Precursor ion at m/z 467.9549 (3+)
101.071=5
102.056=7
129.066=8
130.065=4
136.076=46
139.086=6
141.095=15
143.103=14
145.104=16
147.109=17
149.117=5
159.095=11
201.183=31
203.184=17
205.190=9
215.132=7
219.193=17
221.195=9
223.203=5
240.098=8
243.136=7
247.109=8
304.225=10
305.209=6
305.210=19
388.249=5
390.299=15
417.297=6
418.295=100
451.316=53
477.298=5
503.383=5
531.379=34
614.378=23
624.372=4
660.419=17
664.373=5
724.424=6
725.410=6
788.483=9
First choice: (+304.21)-LLDAAYK(+304.21) (65%); or (+304.21)-LAAEVYK(+304.21) (25%)
Fragment matches, assuming the first: 136.076 (immonium Y); 305.210 (whole tag); 390.299 (a1); 418.295 (b1); 451.316 (y1); 503.383 (a2); 531.379 (b2); 614.378 (y2); 788.483 (b5)

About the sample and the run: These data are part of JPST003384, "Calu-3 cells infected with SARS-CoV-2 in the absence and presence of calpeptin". Source organism: Homo sapiens. Sample conditions: strain: Calu-3; material: cells. Protease used: trypsin. Acquired on TripleTOF 5600.